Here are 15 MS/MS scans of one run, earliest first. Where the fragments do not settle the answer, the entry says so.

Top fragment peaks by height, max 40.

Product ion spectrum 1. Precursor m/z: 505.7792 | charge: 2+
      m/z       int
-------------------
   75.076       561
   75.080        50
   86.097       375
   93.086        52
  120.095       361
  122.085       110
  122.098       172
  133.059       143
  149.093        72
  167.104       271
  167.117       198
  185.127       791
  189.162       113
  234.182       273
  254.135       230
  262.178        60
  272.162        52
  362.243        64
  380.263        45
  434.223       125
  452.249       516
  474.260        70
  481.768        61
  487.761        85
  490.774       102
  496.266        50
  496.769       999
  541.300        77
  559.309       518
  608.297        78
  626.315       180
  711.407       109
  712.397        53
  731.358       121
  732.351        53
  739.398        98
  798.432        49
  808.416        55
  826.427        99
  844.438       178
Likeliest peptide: R(+10)LGDSSLSR(+10) - high, 99%
Modifications: a heavy SILAC label on R1 and a heavy SILAC label on R9
Elemental formula: C27[13C]12H71N7[15N]8O15
Monoisotopic mass: 1009.5419 Da
Precursor mass error: +1.9 ppm
Cleavages seen: 6 of 8
From protein: Eukaryotic translation initiation factor 3 subunit A (EIF3A, Q14152)
Protein positions: 877-885
What each peak is: 86.097 is immonium L/I | 167.117 is y1-H2O | 185.127 is y1 | 272.162 is y2 | 452.249 is b4 | 496.769 is precursor-H2O++ | 541.300 is y5-H2O | 559.309 is y5 | 608.297 is b6-H2O | 626.315 is b6 | 711.407 is a7 | 731.358 is y7 | 739.398 is b7 | 798.432 is a8 | 808.416 is b8-H2O | 826.427 is b8 | 844.438 is y8

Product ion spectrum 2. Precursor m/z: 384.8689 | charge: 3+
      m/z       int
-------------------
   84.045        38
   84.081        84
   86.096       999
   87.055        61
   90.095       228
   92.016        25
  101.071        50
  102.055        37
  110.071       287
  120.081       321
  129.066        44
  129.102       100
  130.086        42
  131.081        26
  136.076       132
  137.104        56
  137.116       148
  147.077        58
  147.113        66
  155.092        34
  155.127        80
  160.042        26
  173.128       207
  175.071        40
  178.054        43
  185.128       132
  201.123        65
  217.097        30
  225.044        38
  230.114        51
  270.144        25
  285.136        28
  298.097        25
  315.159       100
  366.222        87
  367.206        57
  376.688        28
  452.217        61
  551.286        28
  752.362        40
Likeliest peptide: ISSLNSVHC(cam)K(+8) - fairly high, 90%
Modifications: carbamidomethylation on C9 and a heavy SILAC label on K10
Elemental formula: C41[13C]6H81N13[15N]2O16S
Monoisotopic mass: 1151.5848 Da
Precursor mass error: +0.0 ppm
Cleavages seen: 6 of 9
From protein: Acetyl-CoA carboxylase 2 (ACACB, O00763)
Protein positions: 1872-1881
What each peak is: 86.096 is immonium L/I | 87.055 is immonium N | 110.071 is immonium H | 137.116 is y1-H2O | 147.077 is int. SS-CO | 155.127 is y1 | 173.128 is a2 | 175.071 is int. SS | 201.123 is b2 | 270.144 is b3-H2O | 298.097 is int. HC(cam) | 315.159 is y2 | 376.688 is y6++ | 452.217 is y3 | 551.286 is y4 | 752.362 is y6

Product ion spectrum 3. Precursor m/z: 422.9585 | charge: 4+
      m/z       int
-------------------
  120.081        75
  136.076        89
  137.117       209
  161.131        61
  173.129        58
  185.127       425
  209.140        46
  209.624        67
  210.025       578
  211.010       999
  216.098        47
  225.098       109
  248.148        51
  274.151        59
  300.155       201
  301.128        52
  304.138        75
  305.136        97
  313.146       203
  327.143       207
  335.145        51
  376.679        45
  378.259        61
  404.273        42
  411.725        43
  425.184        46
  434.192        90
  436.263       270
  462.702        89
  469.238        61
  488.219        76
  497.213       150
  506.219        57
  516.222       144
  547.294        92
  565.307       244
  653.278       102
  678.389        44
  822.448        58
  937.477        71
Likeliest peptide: HSQYHVDGSLEK(+8)DR(+10) - high, 99%
Modifications: a heavy SILAC label on K12 and a heavy SILAC label on R14
Elemental formula: C58[13C]12H107N17[15N]6O25
Monoisotopic mass: 1687.8033 Da
Precursor mass error: +0.9 ppm
Cleavages seen: 11 of 13
From protein: Serine/threonine-protein phosphatase PGAM5, mitochondrial (PGAM5, Q96HS1)
Protein positions: 105-118
What each peak is: 136.076 is immonium Y | 185.127 is y1 | 216.098 is int. SQ | 225.098 is b2 | 274.151 is y4-H2O++ | 300.155 is y2 | 301.128 is int. YH | 327.143 is b5++ | 335.145 is b3-H2O | 376.679 is b6++ | 411.725 is y7++ | 425.184 is b7-H2O++ | 434.192 is b7++ | 436.263 is y3 | 462.702 is b8++ | 469.238 is y8++ | 497.213 is b9-H2O++ | 506.219 is b9++ | 516.222 is b4 | 547.294 is y4-H2O | 565.307 is y4 | 653.278 is b5 | 678.389 is y5 | 822.448 is y7 | 937.477 is y8

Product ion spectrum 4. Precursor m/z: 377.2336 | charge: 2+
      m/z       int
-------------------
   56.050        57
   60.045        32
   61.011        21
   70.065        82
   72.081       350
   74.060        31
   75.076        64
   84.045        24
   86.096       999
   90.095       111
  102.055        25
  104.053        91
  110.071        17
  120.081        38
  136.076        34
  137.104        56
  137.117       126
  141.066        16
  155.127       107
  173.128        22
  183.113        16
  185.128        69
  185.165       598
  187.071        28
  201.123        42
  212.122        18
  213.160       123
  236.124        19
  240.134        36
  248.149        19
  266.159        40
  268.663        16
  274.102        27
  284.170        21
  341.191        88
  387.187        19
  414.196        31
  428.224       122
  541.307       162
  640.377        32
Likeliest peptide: LVLSGEK(+8) - high, 99%
Modifications: a heavy SILAC label on K7
Elemental formula: C27[13C]6H60N6[15N]2O11
Monoisotopic mass: 752.4524 Da
Precursor mass error: +0.4 ppm
Cleavages seen: 6 of 6
What each peak is: 60.045 is immonium S | 72.081 is immonium V | 84.045 is immonium E-H2O | 86.096 is immonium L/I | 102.055 is immonium E | 137.117 is y1-H2O | 155.127 is y1 | 173.128 is int. LS-CO | 183.113 is int. LS-H2O | 185.165 is a2 | 187.071 is int. GE | 201.123 is int. LS | 213.160 is b2 | 266.159 is y2-H2O | 274.102 is int. SGE | 284.170 is y2 | 341.191 is y3 | 387.187 is int. LSGE | 428.224 is y4 | 541.307 is y5 | 640.377 is y6

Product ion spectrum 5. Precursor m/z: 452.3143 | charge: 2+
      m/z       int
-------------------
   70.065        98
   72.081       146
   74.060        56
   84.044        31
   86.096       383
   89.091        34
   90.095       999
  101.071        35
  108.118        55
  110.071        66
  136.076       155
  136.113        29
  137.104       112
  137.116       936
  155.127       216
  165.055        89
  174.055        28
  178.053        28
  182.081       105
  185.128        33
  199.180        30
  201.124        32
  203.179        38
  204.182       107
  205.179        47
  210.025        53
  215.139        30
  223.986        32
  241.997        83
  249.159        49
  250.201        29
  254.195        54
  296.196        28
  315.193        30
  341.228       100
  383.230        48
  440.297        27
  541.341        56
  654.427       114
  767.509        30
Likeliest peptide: K(+8)IITVSVK(+8) - high, 99%
Modifications: a heavy SILAC label on K1 and a heavy SILAC label on K8
Elemental formula: C29[13C]12H78N6[15N]4O11
Monoisotopic mass: 902.6136 Da
Precursor mass error: +0.5 ppm
Cleavages seen: 7 of 7
From protein: Eukaryotic translation initiation factor 4 gamma 3 (EIF4G3, O43432)
Protein positions: 714-721
What each peak is: 72.081 is immonium V | 74.060 is immonium T | 86.096 is immonium L/I | 137.116 is y1-H2O | 155.127 is y1 | 250.201 is b2 | 254.195 is y2 | 341.228 is y3 | 440.297 is y4 | 541.341 is y5 | 654.427 is y6 | 767.509 is y7

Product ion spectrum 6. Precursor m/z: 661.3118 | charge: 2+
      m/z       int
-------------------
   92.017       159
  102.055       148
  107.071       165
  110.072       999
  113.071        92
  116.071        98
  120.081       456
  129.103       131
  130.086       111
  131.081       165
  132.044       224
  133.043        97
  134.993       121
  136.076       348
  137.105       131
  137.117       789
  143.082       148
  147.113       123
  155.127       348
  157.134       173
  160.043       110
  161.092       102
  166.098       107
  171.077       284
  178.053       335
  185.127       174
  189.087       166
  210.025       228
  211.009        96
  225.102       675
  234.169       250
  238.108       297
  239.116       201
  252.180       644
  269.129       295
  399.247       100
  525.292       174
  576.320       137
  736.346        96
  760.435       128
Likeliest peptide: HTMM(ox)FSATFPK(+8) - very low, 35%; HTM(ox)MFSATFPK(+8) - very low, 25%
Positional isomers that this scan does not fully resolve.
What each peak is (best match): 110.072 is immonium H | 120.081 is immonium F | 137.117 is y1-H2O | 155.127 is y1 | 234.169 is y2-H2O | 239.116 is b2 | 252.180 is y2 | 399.247 is y3

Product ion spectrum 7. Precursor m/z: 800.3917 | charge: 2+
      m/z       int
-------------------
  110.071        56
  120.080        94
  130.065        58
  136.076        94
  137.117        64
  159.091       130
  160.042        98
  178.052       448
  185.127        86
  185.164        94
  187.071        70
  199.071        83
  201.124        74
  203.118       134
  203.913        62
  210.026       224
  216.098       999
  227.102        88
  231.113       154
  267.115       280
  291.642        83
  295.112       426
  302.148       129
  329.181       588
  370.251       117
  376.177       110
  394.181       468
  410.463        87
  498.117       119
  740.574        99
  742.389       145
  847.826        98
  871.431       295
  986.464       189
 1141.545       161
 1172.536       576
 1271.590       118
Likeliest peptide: TNLVWDEVSGQWR(+10) - high, 99%
Modifications: a heavy SILAC label on R13
Elemental formula: C65[13C]6H104N16[15N]4O22
Monoisotopic mass: 1598.7717 Da
Precursor mass error: -1.8 ppm
Cleavages seen: 7 of 12
From protein: Ribosome biogenesis regulatory protein homolog (RRS1, Q15050)
Protein positions: 129-141
What each peak is: 159.091 is immonium W | 185.127 is y1 | 199.071 is b2-NH3 | 216.098 is b2 | 329.181 is b3 | 742.389 is y6 | 871.431 is y7 | 986.464 is y8 | 1172.536 is y9

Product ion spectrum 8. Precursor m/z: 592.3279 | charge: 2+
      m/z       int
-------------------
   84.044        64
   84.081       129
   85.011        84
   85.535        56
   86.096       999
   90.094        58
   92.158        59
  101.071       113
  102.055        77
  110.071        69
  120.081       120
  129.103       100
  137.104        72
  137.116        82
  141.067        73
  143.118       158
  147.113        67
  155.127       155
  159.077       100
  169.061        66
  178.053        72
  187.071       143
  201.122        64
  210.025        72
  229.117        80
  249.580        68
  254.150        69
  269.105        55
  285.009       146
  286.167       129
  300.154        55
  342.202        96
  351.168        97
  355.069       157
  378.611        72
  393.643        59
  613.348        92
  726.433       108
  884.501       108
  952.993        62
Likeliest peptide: EGLSALDLVMK(+8) - high, 99%
Modifications: a heavy SILAC label on K11
Elemental formula: C45[13C]6H90N10[15N]2O17S
Monoisotopic mass: 1182.6410 Da
Precursor mass error: +0.2 ppm
Cleavages seen: 6 of 10
From protein: Inhibitor of Bruton tyrosine kinase (IBTK, Q9P2D0)
Protein positions: 118-128
What each peak is: 84.044 is immonium E-H2O | 86.096 is immonium L/I | 102.055 is a1 | 137.116 is y1-H2O | 155.127 is y1 | 159.077 is a2 | 169.061 is b2-H2O | 187.071 is b2 | 201.122 is int. LS | 229.117 is int. LD | 286.167 is y2 | 300.154 is b3 | 342.202 is int. LDL | 613.348 is y5 | 726.433 is y6 | 884.501 is y8

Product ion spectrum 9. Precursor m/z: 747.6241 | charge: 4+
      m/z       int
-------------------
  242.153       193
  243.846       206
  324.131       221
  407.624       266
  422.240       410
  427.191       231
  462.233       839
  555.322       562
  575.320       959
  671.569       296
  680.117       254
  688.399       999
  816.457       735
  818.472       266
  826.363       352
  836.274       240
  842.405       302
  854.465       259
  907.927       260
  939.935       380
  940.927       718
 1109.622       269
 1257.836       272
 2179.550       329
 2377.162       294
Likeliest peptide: DLMLM(ox)SHLQDNIQHADPPVQILYNR(+10) - very low, 35%; DLM(ox)LMSHLQDNIQHADPPVQILYNR(+10) - very low, 25%
Positional isomers that this scan does not fully resolve.
What each peak is (best match): 324.131 is int. HAD | 422.240 is int. PPVQ | 462.233 is y3 | 555.322 is y9++ | 575.320 is y4 | 688.399 is y5 | 816.457 is y6 | 826.363 is b7-H2O | 939.935 is b16++ | 1109.622 is y9

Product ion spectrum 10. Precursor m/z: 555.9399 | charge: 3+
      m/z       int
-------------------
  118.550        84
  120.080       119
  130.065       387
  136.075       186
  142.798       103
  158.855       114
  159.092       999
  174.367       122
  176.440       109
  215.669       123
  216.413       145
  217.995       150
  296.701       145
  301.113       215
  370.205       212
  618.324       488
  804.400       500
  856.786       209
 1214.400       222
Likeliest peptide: VDNAYWLWTFQGR(+10) - fairly high, 85%
Modifications: a heavy SILAC label on R13
Elemental formula: C73[13C]6H106N16[15N]4O20
Monoisotopic mass: 1664.7975 Da
Precursor mass error: +0.2 ppm
Cleavages seen: 3 of 12
From protein: Eukaryotic translation initiation factor 3 subunit B (EIF3B, P55884)
Protein positions: 677-689
What each peak is: 120.080 is immonium F | 136.075 is immonium Y | 159.092 is immonium W | 301.113 is int. DNA | 370.205 is y3 | 618.324 is y5 | 804.400 is y6

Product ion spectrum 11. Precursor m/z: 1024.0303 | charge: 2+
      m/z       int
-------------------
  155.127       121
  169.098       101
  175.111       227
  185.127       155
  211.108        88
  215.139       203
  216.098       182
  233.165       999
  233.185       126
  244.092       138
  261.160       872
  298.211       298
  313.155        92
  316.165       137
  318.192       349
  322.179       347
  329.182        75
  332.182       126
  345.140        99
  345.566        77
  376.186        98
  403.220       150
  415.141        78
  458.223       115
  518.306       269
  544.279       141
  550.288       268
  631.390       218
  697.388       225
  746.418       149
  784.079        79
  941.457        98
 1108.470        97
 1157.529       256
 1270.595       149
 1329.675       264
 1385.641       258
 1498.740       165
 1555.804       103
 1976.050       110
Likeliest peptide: LFLTNESGYYLDISLYK(+8) - low, 45%; LFITNESGYYLDISLYK(+8) - low, 45%
Mass alone cannot separate the I and L versions.
What each peak is (best match): 155.127 is y1 | 233.165 is a2 | 261.160 is b2 | 318.192 is y2 | 329.182 is int. LTN | 345.140 is int. TNE | 458.223 is int. LTNE | 518.306 is y4 | 631.390 is y5 | 746.418 is y6 | 1329.675 is y11

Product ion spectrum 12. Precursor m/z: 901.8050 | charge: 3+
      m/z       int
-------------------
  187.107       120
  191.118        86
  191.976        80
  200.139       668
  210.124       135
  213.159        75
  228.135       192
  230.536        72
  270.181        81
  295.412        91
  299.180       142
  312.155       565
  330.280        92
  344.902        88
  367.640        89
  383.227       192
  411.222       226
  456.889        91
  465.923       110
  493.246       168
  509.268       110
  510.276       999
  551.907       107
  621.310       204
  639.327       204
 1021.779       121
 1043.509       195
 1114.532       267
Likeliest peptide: QVPVDVVEMK(+8)ETIIAFAWEPNGSK(+8) - fairly high, 90%
Modifications: a heavy SILAC label on K10 and a heavy SILAC label on K24
Elemental formula: C110[13C]12H191N25[15N]4O37S
Monoisotopic mass: 2702.3960 Da
Precursor mass error: -1.1 ppm
Cleavages seen: 6 of 23
From protein: Eukaryotic translation initiation factor 3 subunit B (EIF3B, P55884)
Protein positions: 553-576
What each peak is: 200.139 is a2 | 210.124 is b2-H2O | 228.135 is b2 | 299.180 is y3 | 312.155 is int. PVD | 411.222 is int. VPVD | 493.246 is y5-NH3 | 510.276 is y5 | 621.310 is y6-H2O | 639.327 is y6 | 1043.509 is y9 | 1114.532 is y10

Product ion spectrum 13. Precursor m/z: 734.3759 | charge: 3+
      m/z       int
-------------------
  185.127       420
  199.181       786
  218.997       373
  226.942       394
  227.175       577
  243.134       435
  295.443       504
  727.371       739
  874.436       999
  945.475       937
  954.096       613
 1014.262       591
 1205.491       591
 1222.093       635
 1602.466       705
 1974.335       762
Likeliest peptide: LLLEAMDELEVAFNNTNVR(+10) - fairly high, 90%
Modifications: a heavy SILAC label on R19
Elemental formula: C89[13C]6H155N21[15N]4O32S
Monoisotopic mass: 2200.1073 Da
Precursor mass error: -0.7 ppm
Cleavages seen: 5 of 18
From protein: Acetyl-CoA carboxylase 1 (ACACA, Q13085)
Protein positions: 1449-1467
What each peak is: 185.127 is y1 | 199.181 is a2 | 227.175 is b2 | 243.134 is int. LE | 727.371 is y6 | 874.436 is y7 | 945.475 is y8

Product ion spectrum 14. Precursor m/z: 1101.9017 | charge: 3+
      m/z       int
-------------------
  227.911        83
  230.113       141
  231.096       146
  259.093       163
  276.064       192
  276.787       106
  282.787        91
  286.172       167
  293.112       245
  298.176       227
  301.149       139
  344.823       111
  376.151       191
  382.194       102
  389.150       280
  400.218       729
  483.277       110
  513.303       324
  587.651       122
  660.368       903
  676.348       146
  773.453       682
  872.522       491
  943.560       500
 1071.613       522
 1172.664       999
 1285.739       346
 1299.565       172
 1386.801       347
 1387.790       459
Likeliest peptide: EEWK(+8)LDTLC(cam)DLYETLTITQAVIFINTR(+10) - low, 45%; EEWK(+8)LDTLC(cam)DLYETLTITQAVIFLNTR(+10) - low, 45%
Mass alone cannot separate the I and L versions.
What each peak is (best match): 230.113 is int. TQ | 231.096 is a2 | 259.093 is b2 | 276.064 is int. C(cam)D | 286.172 is y2 | 293.112 is int. YE | 301.149 is int. TQA | 389.150 is int. LC(cam)D | 400.218 is y3 | 513.303 is y4 | 660.368 is y5 | 676.348 is b5-H2O | 773.453 is y6 | 872.522 is y7 | 943.560 is y8 | 1071.613 is y9 | 1172.664 is y10 | 1285.739 is y11 | 1386.801 is y12

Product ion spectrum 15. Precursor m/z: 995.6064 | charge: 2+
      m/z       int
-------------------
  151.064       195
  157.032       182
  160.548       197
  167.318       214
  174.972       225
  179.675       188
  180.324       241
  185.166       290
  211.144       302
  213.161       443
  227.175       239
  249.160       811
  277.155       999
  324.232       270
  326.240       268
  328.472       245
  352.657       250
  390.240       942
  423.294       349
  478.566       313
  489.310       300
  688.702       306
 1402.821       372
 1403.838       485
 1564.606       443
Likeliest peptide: YILVVPLIVINELDGLAK(+8) - low, 50%
What each peak is: 249.160 is a2 | 277.155 is b2 | 390.240 is b3 | 423.294 is int. VPLI | 489.310 is b4 | 1402.821 is y13

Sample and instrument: Organism of origin: Homo sapiens. The study identifies proteins bound to the translation initiation factor eIF4A1 in HEK293 cells. Lysates from unlabelled naive cells and heavy-labelled cells expressing SBP-tagged eIF4A1 were subjected to streptavidin pulldown and pooled for a single SILAC LC-MS/MS analysis. SILAC labelling (light naive, heavy SBP-eIF4A1); streptavidin pulldown from lysates; pulldowns pooled; LC-MS/MS on Q Exactive. The digest was prepared with trypsin. Mass spectrometer used: Q Exactive.